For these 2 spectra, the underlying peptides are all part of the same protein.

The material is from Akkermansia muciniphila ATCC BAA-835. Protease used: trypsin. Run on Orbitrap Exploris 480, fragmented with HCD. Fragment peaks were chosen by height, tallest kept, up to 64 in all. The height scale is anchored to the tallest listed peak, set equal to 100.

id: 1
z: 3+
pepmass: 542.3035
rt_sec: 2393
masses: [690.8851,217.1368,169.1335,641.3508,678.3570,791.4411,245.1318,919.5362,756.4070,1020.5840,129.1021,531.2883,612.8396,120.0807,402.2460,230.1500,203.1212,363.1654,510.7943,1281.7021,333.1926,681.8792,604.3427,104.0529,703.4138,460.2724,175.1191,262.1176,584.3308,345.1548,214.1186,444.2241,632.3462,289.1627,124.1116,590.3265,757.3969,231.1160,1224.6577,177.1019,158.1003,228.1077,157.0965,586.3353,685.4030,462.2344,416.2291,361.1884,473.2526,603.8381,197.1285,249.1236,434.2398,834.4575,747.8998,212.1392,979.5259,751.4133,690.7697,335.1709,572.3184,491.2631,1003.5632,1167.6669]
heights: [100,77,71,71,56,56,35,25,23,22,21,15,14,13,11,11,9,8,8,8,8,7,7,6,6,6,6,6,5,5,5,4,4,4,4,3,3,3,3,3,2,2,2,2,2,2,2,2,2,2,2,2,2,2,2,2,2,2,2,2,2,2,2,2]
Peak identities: 104.05 imm M, 120.08 imm F, 129.10 internal-VG-CO, 157.10 internal-VG, 175.12 y1, 203.12 internal-MV-CO, 212.14 internal-TK-H2O, 214.12 internal-VGG, 217.14 a2, 230.15 internal-TK, 231.12 internal-MV, 245.13 b2, 249.12 internal-FT, 262.12 internal-GGF, 289.16 y2, 361.19 internal-VGGF, 363.17 internal-GGFT, 402.25 y3, 434.24 internal-GFTK, 460.27 y7++, 510.79 y8++, 531.29 y4, 584.33 y9++, 603.84 y10-H2O++, 612.84 y10++, 632.35 y11-H2O++, 641.35 y11++, 678.36 y5, 681.88 y12-H2O++, 690.89 y12++, 747.90 y13-NH3++, 756.41 y13++, 791.44 y6, 834.46 b8, 919.54 y7, 1003.56 y8-NH3, 1020.58 y8, 1281.70 y11
Candidates: {"LMVGGFTKIFELNR": "99%"}

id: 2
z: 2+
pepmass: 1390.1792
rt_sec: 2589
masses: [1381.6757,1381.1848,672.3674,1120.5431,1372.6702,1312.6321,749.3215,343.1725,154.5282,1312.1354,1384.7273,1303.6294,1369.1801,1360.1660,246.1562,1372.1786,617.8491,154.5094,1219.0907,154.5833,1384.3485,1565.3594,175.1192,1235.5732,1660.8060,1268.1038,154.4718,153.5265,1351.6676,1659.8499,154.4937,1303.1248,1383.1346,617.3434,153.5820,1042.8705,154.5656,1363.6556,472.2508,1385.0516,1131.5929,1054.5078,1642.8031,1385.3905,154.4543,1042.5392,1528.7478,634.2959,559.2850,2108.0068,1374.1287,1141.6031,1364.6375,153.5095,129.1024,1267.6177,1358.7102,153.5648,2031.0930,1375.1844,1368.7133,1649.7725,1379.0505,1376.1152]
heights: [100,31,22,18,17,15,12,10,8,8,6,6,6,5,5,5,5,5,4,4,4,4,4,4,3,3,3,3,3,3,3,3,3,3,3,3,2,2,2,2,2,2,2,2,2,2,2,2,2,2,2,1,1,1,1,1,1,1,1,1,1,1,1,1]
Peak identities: 175.12 y1, 246.16 y2, 343.17 b3, 472.25 y4, 559.29 y5, 634.30 b5, 672.37 y6, 749.32 b6, 1054.51 b18++, 1120.54 y9, 1131.59 b9, 1219.09 y21++, 1235.57 y10, 1267.62 b22++, 1268.10 y22-NH3++, 1303.12 b23++, 1303.63 y23-NH3++, 1312.14 y23++, 1312.63 y23++ M+1, 1358.71 b12, 1381.18 prec-H2O++, 1381.68 prec-NH3++, 1642.80 b15-NH3, 2108.01 b18
Candidates: {"RADYQDLIRGVAGEDWFDISPEAR": "99%"}

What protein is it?
Lysine--tRNA ligase (lysS, B2UQ97).

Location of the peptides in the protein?
LMVGGFTKIFELNR (236-249), RADYQDLIRGVAGEDWFDISPEAR (321-344).

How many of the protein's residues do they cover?
The sequence coverage is 38 of 493 residues, equal to 8%.